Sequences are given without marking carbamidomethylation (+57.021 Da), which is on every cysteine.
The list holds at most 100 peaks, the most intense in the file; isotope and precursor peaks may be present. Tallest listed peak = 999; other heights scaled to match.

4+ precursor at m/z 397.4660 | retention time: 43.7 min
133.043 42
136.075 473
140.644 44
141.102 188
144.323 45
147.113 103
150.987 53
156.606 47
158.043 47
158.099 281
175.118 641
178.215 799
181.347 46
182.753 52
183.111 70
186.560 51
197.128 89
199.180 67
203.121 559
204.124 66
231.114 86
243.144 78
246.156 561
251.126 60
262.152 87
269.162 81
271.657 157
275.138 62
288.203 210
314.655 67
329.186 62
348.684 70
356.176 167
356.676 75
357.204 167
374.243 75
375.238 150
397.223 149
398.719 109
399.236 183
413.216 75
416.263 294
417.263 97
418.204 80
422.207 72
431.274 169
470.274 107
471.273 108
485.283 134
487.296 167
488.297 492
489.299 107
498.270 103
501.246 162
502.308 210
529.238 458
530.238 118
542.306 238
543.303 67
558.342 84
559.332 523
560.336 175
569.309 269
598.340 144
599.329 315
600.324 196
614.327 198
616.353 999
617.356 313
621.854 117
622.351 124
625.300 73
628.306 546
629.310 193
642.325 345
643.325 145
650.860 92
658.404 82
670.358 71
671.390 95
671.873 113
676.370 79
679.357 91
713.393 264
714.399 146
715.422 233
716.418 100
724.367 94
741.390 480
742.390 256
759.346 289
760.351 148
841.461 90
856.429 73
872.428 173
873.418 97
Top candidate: MVDREQLVQK[GG]AR
Estimated confidence: confident, 99%
PTMs: a diglycine remnant of ubiquitin on K10
Molecular formula: C65H115N23O21S
Mass error: -0.6 ppm
Intensity explained: 34%
Backbone bonds with an ion: 7 of 11
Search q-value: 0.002
Protein's organism: Homo sapiens
Residues the ladder does not order: M1-V2, D3-Q6
Fragment assignments:
- 175.118: y1
- 246.156: y2
- 488.297: y3
- 616.353: y4
- 715.422: y5
- 231.114: b2
- 759.346: b6
- 872.428: b7
- 471.273: y3-NH3
- 598.340: y4-H2O
- 599.329: y4-NH3
- 470.274: y7-NH3++
- 670.358: y10-NH3++
- 203.121: a2
- 529.238: internal-DREQ
- 204.124: a2 M+1
- 489.299: y3 M+1
- 530.238: internal-DREQ M+1
- 617.356: y4 M+1
- 760.351: b6 M+1

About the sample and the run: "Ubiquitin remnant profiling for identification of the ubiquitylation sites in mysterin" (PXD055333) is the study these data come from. Species of origin: Homo sapiens. The proteins were cleaved with trypsin. Mass spectrometer Orbitrap Fusion Lumos, fragmentation HCD.